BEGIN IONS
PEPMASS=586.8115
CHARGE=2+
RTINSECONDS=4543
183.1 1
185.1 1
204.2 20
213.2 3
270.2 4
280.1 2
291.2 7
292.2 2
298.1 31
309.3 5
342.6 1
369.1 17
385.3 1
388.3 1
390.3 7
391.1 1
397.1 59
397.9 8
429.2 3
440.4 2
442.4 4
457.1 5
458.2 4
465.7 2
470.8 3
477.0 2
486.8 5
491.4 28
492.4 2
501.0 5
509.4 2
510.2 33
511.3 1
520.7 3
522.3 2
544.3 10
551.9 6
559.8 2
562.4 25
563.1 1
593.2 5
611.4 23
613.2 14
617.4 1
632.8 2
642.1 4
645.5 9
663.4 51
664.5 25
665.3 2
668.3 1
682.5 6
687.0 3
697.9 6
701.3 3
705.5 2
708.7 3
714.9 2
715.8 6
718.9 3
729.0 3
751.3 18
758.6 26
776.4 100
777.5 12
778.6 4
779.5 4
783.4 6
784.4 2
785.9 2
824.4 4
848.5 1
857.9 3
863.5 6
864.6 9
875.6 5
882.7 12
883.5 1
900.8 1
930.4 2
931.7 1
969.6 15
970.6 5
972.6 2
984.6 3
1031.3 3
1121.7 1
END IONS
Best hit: [Formyl]-GPDVLTATVSGK
Estimated confidence: 0.90
Alternative assignments: none found
Modifications: formylation on the N-terminus
Formula: C50H85N13O19
Calculated monoisotopic mass: 1171.6085 Da
Bonds covered: 8 of 11
From protein: Inter-alpha-trypsin inhibitor heavy chain H4 (ITIH4, Q14624)
Location: 501-512
Measured neutral mass: 1171.608 Da
Residues the ladder does not order: G1-D3, G11-K12
Fragment matches: 204.2 (y2) | 270.2 (a3) | 280.1 (b3-H2O) | 291.2 (y3) | 298.1 (b3) | 369.1 (a4) | 390.3 (y4) | 397.1 (b4) | 491.4 (y5) | 510.2 (b5) | 511.3 (b5 M+1) | 544.3 (y6-H2O or y11++) | 562.4 (y6) | 611.4 (b6) | 645.5 (y7-H2O) | 663.4 (y7) | 664.5 (y7 M+1) | 682.5 (b7) | 776.4 (y8) | 777.5 (y8 M+1) | 783.4 (b8) | 784.4 (b8 M+1) | 864.6 (b9-H2O) | 875.6 (y9) | 882.7 (b9) | 883.5 (b9 M+1) | 969.6 (b10) | 970.6 (b10 M+1) | 972.6 (y10-H2O)

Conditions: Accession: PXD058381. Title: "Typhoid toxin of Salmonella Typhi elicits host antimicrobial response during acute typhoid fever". Organism: Homo sapiens. Conditions of this sample: material: blood plasma, immunodepleted of 14 abundant proteins. Protease for the digest: trypsin. For these measurements the instrument was LTQ Orbitrap Elite and fragmentation was done by CID. MS2 resolution: low (0.5 m/z tolerance).